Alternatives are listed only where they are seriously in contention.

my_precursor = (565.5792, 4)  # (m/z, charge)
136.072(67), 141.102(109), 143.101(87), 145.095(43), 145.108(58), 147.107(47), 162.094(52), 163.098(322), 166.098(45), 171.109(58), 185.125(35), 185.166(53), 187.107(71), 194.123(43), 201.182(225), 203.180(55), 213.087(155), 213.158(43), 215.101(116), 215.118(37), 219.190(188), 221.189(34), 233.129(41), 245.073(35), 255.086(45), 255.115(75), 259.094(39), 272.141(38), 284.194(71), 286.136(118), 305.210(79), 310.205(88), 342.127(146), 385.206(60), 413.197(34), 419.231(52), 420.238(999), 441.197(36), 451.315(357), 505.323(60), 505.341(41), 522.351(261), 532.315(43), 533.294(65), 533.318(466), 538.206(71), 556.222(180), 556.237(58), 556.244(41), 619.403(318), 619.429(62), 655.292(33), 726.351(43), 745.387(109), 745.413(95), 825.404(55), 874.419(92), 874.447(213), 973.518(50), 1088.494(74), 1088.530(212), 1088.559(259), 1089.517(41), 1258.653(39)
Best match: [iTRAQ8plex]-DIPDEVDVAVIAVPAK[iTRAQ8plex]
Estimated probability: 0.99
Other candidates: none
PTMs: an iTRAQ 8-plex tag on the N-terminus and an iTRAQ 8-plex tag on K16
Chemical formula: C88[13C]14H171N23[15N]2O31
Precursor mass error: -4.7 ppm
Matched intensity: 60%
Bond coverage: 10 of 15
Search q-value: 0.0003
Protein: acetate--CoA ligase (ADP-forming) (TEU_02440, A0A097QS35)
Position in protein: 68-83
Protein's organism: Thermococcus eurythermalis
Residues the ladder does not order: P3-D4, V8-A9, V10-V13
Fragment ions:
451.315: y1 +K[iTRAQ8plex]
522.351: y2 +A
619.403: y3 +P
310.205: y3²⁺
420.238: b1 +[iTRAQ8plex]-D
533.318: b2 +I
745.387: b4 +PD
874.447: b5 +E
973.518: b6 +V
1088.530: b7 +D
1258.653: b9 +VA
505.323: a2
185.125: internal-IA
187.107: internal-VD-CO
213.087: internal-PD
213.158: internal-VI
215.101: internal-VD
245.073: internal-DE
284.194: internal-AVI
286.136: internal-DVA
342.127: internal-PDE
385.206: internal-VDVA
441.197: internal-PDEV
556.222: internal-PDEVD
655.292: internal-PDEVDV
305.210: whole tag

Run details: The sample was obtained from Thermococcus eurythermalis. Cells lysed in urea/thiourea/CHAPS, reduced, alkylated, acetone precipitated, trypsin digested, 8-plex iTRAQ labelled, pooled, SCX fractionated into 20 fractions; nano-LC C18 35 min gradient, TripleTOF 5600 IDA. Sample details: strain: A501; material: cells; medium: Thermococcales rich medium; genome: CP008887-CP008888. The peptides come from proteins digested with trypsin. The data come from TripleTOF 5600.